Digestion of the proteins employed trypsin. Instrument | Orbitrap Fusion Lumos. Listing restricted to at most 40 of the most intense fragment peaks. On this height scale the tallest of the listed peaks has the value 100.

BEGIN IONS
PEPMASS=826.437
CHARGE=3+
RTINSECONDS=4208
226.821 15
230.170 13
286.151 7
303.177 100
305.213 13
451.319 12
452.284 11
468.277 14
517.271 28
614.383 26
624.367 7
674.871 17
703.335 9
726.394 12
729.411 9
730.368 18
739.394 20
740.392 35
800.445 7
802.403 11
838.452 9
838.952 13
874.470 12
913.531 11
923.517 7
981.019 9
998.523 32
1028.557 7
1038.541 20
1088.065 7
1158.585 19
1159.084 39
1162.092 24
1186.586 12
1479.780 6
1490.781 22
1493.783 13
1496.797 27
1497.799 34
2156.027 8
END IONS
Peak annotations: y2 303.177; y4 517.271; y6 703.335; y7 802.403; y9 998.523; y11 1186.586; y13(2+) 874.470; b1 452.284; b3 730.368; b6(2+) 674.871; b7 1479.780; b7(2+) 740.392; b9(2+) 838.452; b12(2+) 981.019; b14(2+) 1088.065; y2-17 286.151; cleaved tag 305.213; b9(2+) iso1 838.952
Top candidate: (+304.21)-FYDK(+304.21)EGMPVVADVDQR, 99%
PTMs: a TMTpro tag on the N-terminus and a TMTpro tag on K4
Molecular formula: C98[13C]14H175N23[15N]4O33S
Theoretical neutral mass: 2476.2917 Da
Bonds covered: 9 of 15
Observed mass: 2476.289 Da
Order taken from the database: Y2-D3, K4-E5, P8-V9, A11-D12, V13-D14, Q15-R16